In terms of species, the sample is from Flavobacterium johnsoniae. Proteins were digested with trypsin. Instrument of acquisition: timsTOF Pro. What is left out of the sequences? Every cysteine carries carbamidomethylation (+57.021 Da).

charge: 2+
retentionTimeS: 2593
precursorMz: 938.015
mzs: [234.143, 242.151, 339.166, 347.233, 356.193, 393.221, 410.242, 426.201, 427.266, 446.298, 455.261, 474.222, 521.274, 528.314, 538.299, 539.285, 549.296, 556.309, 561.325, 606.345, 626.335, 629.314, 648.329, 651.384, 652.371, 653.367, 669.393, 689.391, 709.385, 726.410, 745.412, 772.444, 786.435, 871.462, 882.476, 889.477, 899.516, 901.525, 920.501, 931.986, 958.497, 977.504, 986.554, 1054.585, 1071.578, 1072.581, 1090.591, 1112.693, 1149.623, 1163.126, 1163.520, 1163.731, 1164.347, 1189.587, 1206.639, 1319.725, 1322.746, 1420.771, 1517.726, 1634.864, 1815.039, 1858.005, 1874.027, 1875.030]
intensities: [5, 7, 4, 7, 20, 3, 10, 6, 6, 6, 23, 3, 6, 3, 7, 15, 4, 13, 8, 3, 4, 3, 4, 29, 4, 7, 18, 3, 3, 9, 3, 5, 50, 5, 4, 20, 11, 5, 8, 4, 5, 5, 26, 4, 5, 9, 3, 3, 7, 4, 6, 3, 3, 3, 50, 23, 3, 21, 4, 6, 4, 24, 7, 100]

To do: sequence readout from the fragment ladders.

With m/z 938.015 and charge 2+, the precursor has a neutral mass of 1874.015 Da.

y-ion series, C-terminus onward, starting at 19.018 (water plus a proton):
y2 234.143: +215.125 = perhaps K + S (order unknown)
y3 347.233: +113.090 = L/I
y4 446.298: +99.065 = V
y5 561.325: +115.027 = D
y6 689.391: +128.066 = Q
y7 786.435: +97.044 = P
y8 899.516: +113.081 = L/I
y9 986.554: +87.038 = S
y10 1149.623: +163.069 = Y
y11 1206.639: +57.016 = G
y12 1319.725: +113.086 = L/I
y13 1420.771: +101.046 = T
From: last y ion; to: whole peptide (MH+); difference: 454.25 = a stretch of undetermined residues

b series | from N-terminus | start H+ (1.007):
b2 242.151: +241.144 = perhaps L/I + Q (order unknown)
b3 356.193: +114.042 = N
b4 455.261: +99.068 = V
b5 556.309: +101.048 = T
b6 669.393: +113.084 = L/I
b7 726.410: +57.017 = G
b8 889.477: +163.067 = Y

Result: [gap 241.144]NVTLGYSLPQDVL[gap 215.125], incomplete where a mass is shown. I and L are not distinguished.

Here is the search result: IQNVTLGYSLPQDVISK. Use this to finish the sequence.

IQ accounts for the 241.144 gap (calc. 241.143).
SK accounts for the 215.125 gap (calc. 215.127).
Whole peptide: calculated 1874.015 Da, measured 1874.015.

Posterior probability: 98%
Explained peaks: 234.143 is y2, 242.151 is b2, 339.166 is b3-NH3, 347.233 is y3, 356.193 is b3, 427.266 is a4, 446.298 is y4, 455.261 is b4, 528.314 is a5, 538.299 is b5-H2O, 539.285 is b5-NH3, 556.309 is b5, 561.325 is y5, 651.384 is b6-H2O, 652.371 is b6-NH3, 669.393 is b6, 689.391 is y6, 709.385 is b7-NH3, 726.410 is b7, 786.435 is y7, 871.462 is b8-H2O, 889.477 is b8, 899.516 is y8, 958.497 is b9-H2O, 986.554 is y9, 1071.578 is b10-H2O, 1072.581 is b10-NH3, 1149.623 is y10, 1206.639 is y11, 1319.725 is y12, 1420.771 is y13, 1875.030 is precursor